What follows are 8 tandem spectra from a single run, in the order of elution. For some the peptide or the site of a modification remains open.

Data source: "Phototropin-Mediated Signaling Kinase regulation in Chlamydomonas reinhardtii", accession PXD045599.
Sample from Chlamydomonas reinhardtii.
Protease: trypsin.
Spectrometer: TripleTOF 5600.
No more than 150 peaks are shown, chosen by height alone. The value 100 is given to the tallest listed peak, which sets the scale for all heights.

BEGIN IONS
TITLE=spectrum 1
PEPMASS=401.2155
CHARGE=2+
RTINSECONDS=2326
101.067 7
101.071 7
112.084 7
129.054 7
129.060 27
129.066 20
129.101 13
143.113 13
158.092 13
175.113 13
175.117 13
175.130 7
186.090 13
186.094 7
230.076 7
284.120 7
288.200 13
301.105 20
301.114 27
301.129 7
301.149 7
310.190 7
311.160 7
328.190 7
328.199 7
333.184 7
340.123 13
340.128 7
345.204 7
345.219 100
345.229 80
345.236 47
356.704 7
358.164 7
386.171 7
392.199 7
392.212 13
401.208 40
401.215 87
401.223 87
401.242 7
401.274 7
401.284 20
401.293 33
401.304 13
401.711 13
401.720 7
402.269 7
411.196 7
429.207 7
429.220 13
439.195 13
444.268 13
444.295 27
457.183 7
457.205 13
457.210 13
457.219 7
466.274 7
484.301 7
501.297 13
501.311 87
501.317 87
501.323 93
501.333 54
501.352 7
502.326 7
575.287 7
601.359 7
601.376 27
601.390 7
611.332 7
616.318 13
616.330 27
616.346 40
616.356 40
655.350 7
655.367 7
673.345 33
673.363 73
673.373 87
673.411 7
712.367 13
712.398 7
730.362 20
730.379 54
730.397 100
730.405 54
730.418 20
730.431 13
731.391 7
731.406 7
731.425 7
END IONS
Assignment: AGGDGVGLR
Assignment confidence: high, 99%
Precursor mass error: +3.0 ppm | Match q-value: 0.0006 | Protein: Citrate synthase (CHLRE_03g149100v5, A0A2K3DVJ7) | Position in protein: 68-76 | Stretches of unproven order: none
Peaks accounted for:
101.071,a2
129.066,b2
158.092,a3
175.117,y1
186.090,b3
230.076,GGD internal
288.200,y2
301.114,b4
328.199,y3-NH3
340.123,b5-H2O
345.229,y3
392.212,precursor-H2O++
401.215,precursor++
429.207,a6
439.195,b6-H2O
444.295,y4
457.205,b6
501.317,y5
616.346,y6
655.350,y7-H2O
673.363,y7
712.367,y8-H2O
730.379,y8

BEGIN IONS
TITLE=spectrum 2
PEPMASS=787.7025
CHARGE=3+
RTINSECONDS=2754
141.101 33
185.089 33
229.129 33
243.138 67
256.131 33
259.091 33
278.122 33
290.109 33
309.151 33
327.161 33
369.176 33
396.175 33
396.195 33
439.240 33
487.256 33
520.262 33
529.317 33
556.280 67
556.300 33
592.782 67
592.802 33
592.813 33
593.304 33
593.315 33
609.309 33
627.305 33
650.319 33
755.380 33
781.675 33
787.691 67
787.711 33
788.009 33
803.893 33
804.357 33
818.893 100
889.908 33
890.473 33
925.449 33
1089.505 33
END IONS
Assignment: SPAGTAAAGAPASS[Phospho]PEPSMRPGTGR
Assignment confidence: medium, 70%
Runners-up: SPAGTAAAGAPAS[Phospho]SPEPSMRPGTGR, very low, 15%
Localization is not certain.
Protein: EF-hand domain-containing protein (CHLRE_03g197500v5, A0A2K3DYQ5) | Position in protein: 417-441
Peaks accounted for (best match):
185.089,b2
256.131,b3
396.195,b5-H2O
487.256,y5
556.280,b7
592.802,y11++
593.304,y11++ 13C
609.309,b8-H2O
627.305,b8
755.380,b10
781.675,precursor-H2O+++
818.893,y17-H3PO4++
925.449,y20-H3PO4++

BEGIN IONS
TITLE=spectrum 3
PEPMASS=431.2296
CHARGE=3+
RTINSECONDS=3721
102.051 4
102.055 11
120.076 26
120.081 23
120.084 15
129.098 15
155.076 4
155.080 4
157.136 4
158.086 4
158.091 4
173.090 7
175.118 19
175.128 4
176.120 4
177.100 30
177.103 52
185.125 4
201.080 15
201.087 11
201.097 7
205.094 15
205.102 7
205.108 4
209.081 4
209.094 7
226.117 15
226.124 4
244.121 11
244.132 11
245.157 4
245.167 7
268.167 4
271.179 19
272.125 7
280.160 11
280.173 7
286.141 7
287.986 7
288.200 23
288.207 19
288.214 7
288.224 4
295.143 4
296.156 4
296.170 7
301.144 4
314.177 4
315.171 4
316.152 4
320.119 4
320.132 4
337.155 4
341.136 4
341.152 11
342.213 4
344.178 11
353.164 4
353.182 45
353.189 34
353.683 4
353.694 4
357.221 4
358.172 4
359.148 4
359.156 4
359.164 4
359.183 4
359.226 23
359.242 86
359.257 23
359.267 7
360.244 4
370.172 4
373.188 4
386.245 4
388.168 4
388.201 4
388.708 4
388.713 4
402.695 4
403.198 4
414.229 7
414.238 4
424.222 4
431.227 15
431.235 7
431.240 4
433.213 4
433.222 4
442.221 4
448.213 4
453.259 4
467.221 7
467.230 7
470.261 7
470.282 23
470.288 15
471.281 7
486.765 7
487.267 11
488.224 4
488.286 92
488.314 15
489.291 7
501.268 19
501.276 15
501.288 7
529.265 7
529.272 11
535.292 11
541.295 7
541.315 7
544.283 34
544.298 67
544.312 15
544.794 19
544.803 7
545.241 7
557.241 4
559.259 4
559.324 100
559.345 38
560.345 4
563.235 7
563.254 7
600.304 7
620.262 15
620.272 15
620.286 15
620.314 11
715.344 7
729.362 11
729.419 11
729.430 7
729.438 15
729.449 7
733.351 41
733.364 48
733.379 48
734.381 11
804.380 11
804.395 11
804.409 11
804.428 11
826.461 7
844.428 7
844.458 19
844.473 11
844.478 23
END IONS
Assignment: GFDKDGLAEALR
Assignment confidence: high, 99%
Precursor mass error: +7.9 ppm | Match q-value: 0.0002 | Stretches of unproven order: G1-F2, D3-K4
Peaks accounted for:
102.055,Imm-E
120.081,Imm-F
158.091,y1-NH3
175.118,y1
176.120,y1 13C
177.103,a2
205.094,b2
271.179,y2-NH3
272.125,AEA internal
280.160,y5++
286.141,DGL internal
288.200,y2
342.213,y3-NH3
358.172,b7-H2O++
359.156,DKD internal
359.242,y3
360.244,y3 13C
402.695,b8++
403.198,b8++ 13C
414.238,KDGL internal
431.227,precursor+++
467.221,b9++
470.282,y4-H2O
471.281,y4-H2O 13C
488.286,y4
489.291,y4 13C
535.292,y10-H2O++
541.315,y5-H2O
544.298,y10++
544.803,y10++ 13C
545.241,b5-H2O
559.324,y5
563.254,b5
620.272,b6
715.344,b7-H2O
729.430,y7
733.351,b7
804.395,b8
844.458,y8

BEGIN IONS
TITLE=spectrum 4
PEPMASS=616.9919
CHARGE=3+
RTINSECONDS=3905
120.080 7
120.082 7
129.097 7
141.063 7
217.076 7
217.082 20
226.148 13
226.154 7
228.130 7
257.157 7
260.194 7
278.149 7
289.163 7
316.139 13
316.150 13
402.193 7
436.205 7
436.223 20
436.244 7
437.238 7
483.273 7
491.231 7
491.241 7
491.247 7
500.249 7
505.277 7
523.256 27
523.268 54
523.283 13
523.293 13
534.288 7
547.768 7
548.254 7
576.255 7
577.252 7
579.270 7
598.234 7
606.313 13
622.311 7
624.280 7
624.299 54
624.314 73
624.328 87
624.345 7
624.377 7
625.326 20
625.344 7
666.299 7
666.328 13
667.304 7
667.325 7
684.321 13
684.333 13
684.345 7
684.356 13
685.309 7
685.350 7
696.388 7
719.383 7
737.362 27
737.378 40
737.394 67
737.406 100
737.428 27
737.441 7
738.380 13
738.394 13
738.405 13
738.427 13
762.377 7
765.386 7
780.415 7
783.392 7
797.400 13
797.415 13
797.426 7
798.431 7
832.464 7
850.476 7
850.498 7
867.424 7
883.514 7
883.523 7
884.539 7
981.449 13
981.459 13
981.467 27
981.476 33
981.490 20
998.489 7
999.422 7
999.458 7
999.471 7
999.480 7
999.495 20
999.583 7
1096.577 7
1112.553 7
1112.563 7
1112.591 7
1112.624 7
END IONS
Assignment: TDVPKGEANSIITSFNR
Assignment confidence: high, 99%
Precursor mass error: +8.7 ppm | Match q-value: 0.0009 | Protein: Aconitate hydratase, mitochondrial (CHLRE_01g042750v5, A0A2K3E7I5) | Position in protein: 499-515 | Stretches of unproven order: T1-D2, P4-S10, N16-R17
Peaks accounted for:
120.080,Imm-F
217.082,b2
289.163,y2
316.150,b3
436.223,y3
491.231,b10-H2O++
500.249,b10++
523.268,y4
523.283,b5-H2O
547.768,b11-H2O++
624.314,y5
719.383,y6-H2O
737.394,y6
832.464,y7-H2O
850.476,y7
981.467,b10-H2O
999.471,b10
1112.563,b11

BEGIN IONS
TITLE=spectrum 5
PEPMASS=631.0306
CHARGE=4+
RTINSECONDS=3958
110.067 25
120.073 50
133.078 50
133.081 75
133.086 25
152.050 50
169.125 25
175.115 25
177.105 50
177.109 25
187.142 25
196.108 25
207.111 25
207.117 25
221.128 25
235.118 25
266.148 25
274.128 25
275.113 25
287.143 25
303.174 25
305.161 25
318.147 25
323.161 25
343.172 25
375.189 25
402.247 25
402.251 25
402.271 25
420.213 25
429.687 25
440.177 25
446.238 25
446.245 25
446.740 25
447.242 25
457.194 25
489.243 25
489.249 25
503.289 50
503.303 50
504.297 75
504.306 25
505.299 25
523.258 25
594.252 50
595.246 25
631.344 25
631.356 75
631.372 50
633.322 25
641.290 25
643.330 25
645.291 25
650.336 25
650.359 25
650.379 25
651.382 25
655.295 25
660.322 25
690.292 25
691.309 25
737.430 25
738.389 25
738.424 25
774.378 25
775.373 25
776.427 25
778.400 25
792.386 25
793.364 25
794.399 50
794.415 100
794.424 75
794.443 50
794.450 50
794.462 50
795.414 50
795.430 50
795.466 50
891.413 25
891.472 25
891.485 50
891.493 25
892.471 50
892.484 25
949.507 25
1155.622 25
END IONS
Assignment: TPHHDGFPS[Phospho]PVGS[Phospho]PGPGSFTVQR
Assignment confidence: very low, 35%
Runners-up: T[Phospho]PHHDGFPS[Phospho]PVGSPGPGSFTVQR, very low, 30%; T[Phospho]PHHDGFPSPVGS[Phospho]PGPGSFTVQR, very low, 20%
Localization is not certain.
Peaks accounted for (best match):
303.174,y2
402.247,y3
446.238,y8++
446.740,y8++ 13C
447.242,y8++ 13C2
503.289,y4
633.322,y5-NH3
650.359,y5
794.415,y7
891.472,y8

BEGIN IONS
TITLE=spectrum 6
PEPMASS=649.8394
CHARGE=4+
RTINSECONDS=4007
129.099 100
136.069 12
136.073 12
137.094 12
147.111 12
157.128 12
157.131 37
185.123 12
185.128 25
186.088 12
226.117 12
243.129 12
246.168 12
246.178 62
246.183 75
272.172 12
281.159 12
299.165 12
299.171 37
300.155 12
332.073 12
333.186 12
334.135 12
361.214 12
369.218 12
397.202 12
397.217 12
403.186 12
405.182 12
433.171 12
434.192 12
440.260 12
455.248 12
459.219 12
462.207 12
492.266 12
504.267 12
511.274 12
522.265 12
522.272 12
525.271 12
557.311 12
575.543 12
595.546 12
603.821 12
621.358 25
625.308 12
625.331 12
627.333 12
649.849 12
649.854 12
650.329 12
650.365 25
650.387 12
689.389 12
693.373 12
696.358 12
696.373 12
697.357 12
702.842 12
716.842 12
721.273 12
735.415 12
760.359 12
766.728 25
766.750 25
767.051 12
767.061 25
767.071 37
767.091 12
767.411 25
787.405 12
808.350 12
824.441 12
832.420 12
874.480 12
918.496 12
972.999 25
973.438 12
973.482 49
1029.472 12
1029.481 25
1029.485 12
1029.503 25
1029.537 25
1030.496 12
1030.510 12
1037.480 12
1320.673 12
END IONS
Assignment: LANPGAKPGIEVEYKGFEATYDVK
Assignment confidence: fairly high, 90%
Precursor mass error: +2.5 ppm | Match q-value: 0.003 | Stretches of unproven order: L1-A2, P4-K7, P8-E13, Y14-K15, G16-E18, T20-Y21
Peaks accounted for:
136.073,Imm-Y
147.111,y1
157.131,a2
185.128,b2
226.117,PGA internal
246.183,y2
281.159,b3-H2O
299.171,b3
300.155,GIE internal
361.214,y3
625.308,y5
696.358,y6
716.842,y12-NH3++
766.728,y21+++
767.061,y21+++ 13C
972.999,y17++
1029.485,y9
1030.496,y9 13C
1320.673,y11

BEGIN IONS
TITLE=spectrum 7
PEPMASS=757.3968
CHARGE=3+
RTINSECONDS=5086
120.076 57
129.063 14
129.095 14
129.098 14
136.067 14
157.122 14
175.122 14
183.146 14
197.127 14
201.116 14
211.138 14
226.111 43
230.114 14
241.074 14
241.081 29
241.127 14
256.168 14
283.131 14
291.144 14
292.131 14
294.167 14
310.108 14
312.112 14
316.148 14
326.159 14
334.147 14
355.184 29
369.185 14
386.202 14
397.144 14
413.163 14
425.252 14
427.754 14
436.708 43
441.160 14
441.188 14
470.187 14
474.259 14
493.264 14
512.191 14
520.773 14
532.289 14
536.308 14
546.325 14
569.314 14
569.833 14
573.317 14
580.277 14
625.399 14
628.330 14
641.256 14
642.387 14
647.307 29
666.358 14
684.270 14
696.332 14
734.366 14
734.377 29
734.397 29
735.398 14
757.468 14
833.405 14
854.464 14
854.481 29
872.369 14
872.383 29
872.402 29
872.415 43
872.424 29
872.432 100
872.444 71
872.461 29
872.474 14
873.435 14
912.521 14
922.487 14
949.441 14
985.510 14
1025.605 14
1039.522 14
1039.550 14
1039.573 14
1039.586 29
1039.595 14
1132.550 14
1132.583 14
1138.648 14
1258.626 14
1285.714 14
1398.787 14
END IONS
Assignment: LPPLGAYAAGQVFLPQDEEVR
Assignment confidence: fairly high, 90%
Precursor mass error: -2.5 ppm | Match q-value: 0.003 | Protein: glutamate synthase (NADH) (CHLRE_13g592200v5, A0A2K3D151) | Position in protein: 126-146 | Stretches of unproven order: L1-A9, G10-Q11, P15-Q16, D17-V20
Peaks accounted for:
175.122,y1
183.146,a2
386.202,y3-NH3
436.708,y7++
493.264,y8++
647.307,y5
854.481,b9
872.415,y7
985.510,y8
1039.550,b11
1132.550,y9
1138.648,b12
1285.714,b13
1398.787,b14

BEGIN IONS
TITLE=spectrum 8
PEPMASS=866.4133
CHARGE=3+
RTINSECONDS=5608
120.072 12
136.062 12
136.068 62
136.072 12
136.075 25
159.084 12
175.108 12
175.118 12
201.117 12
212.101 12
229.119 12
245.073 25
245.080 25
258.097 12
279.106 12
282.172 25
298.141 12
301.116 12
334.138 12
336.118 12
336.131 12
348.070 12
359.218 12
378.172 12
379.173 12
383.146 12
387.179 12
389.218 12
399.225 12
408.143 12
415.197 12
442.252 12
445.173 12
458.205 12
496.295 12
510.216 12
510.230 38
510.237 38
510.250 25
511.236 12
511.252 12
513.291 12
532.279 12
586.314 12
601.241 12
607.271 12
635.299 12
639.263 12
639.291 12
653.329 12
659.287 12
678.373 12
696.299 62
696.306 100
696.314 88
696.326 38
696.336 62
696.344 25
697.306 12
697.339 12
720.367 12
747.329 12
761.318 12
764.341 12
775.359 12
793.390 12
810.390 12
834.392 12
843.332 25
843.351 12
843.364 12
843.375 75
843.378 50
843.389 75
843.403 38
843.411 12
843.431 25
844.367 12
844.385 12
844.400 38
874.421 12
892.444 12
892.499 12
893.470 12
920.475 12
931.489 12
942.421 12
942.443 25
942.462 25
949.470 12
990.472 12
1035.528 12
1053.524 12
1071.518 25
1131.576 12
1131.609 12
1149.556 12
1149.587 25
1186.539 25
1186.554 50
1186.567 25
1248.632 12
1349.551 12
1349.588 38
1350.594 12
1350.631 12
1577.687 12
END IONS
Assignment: VSLASYGDVEGAVYDEVFGEGYDR
Assignment confidence: fairly high, 90%
Precursor mass error: +22.1 ppm | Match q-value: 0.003 | Protein: Uncharacterized protein (CHLRE_07g347150v5, A0A2K3DL15) | Position in protein: 108-131 | Stretches of unproven order: V1-V9, E10-A12, Y14-E16, G21-D23
Peaks accounted for:
136.075,Imm-Y
175.118,y1
510.230,y4
511.236,y4 13C
639.263,y5
696.299,y6
775.359,b8-H2O
843.364,y7
844.367,y15-H2O++
874.421,b9-H2O
892.444,b9
942.421,y8
1149.556,b12
1248.632,b13
1349.551,y11